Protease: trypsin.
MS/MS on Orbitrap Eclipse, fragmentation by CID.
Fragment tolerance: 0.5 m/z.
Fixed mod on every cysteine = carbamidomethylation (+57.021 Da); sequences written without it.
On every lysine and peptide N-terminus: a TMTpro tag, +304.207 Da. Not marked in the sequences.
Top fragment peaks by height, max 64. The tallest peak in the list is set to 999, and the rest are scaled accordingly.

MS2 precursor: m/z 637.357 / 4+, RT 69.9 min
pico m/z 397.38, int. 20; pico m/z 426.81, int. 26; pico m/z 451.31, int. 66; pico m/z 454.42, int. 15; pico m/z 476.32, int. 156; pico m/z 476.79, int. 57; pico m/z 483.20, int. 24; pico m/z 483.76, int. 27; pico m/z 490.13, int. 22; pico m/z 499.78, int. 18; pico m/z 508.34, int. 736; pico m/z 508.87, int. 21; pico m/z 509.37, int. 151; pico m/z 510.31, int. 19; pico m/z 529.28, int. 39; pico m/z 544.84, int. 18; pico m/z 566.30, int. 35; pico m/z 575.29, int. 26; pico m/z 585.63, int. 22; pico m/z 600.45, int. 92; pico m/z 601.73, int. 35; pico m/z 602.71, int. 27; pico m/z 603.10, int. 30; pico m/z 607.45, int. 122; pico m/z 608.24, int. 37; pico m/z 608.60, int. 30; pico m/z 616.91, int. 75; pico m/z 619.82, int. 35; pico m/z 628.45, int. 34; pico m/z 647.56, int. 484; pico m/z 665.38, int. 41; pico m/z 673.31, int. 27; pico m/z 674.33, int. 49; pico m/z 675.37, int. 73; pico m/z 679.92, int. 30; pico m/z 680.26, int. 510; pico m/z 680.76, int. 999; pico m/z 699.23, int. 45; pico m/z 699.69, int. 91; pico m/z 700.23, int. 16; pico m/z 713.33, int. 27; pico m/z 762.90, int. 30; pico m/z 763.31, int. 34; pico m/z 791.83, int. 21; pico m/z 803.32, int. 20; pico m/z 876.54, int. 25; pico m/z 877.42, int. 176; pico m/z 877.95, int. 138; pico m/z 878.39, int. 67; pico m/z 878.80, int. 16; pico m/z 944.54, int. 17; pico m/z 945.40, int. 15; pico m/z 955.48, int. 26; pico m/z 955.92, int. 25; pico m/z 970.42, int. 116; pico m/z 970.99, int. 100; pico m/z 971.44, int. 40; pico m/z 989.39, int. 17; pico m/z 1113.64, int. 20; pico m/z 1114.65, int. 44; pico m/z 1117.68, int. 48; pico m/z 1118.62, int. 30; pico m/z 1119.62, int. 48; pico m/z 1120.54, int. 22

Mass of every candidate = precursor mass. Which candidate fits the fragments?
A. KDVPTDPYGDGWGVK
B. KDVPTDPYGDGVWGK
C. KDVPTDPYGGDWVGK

C, that is, KDVPTDPYGGDWVGK.

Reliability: firm, 99%
Identified fragments: 451.31 y1 | 508.34 y2 | 607.45 y3 | 699.69 y10^2+ | 476.32 b3^2+ | 762.90 b8^2+ | 877.42 b11^2+ | 970.42 b12^2+